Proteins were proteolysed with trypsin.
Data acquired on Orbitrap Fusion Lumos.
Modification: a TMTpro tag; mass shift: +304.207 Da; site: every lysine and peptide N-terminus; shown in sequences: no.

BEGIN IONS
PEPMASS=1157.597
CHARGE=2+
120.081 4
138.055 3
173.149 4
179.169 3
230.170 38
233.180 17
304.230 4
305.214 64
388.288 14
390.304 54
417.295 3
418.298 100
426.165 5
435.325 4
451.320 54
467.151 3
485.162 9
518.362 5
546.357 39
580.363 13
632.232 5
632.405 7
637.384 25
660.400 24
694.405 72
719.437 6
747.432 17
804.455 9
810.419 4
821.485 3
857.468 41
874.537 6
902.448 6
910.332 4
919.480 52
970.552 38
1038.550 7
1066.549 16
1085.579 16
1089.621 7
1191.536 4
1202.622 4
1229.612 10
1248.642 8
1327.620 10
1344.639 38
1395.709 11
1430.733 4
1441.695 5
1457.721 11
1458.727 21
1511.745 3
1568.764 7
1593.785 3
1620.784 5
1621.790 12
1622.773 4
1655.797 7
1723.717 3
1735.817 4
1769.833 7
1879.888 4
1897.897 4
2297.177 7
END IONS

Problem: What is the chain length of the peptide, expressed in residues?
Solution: 15 amino acid residues.

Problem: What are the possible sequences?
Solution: IQNSGDFYDLYGGEK
Certainty: confident, 99%

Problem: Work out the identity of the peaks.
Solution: 451.32 y_1 | 580.36 y_2 | 637.38 y_3 | 694.41 y_4 | 857.47 y_5 | 970.55 y_6 | 1085.58 y_7 | 1248.64 y_8 | 1395.71 y_9 | 418.30 b_1 | 546.36 b_2 | 660.40 b_3 | 747.43 b_4 | 804.46 b_5 | 919.48 b_6 | 1066.55 b_7 | 1229.61 b_8 | 1344.64 b_9 | 1457.72 b_10 | 1620.78 b_11 | 902.45 b_6-NH3 | 1327.62 b_9-NH3 | 390.30 a_1 | 518.36 a_2 | 632.41 a_3 | 719.44 a_4 | 1038.55 a_7 | 426.17 int(DFY) | 120.08 imm. F | 305.21 cleaved tag

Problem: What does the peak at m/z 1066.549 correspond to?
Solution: m/z 1066.549, ion b_7, the first 7 residues (IQNSGDF), charge 1+.

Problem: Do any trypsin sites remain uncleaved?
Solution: No missed cleavages.

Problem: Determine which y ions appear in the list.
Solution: y1, y2, y3, y4, y5, y6, y7, y8 and y9.

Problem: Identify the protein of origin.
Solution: Tyrosine-protein phosphatase non-receptor type 6 (Ptpn6, P29351), residues 54 to 68.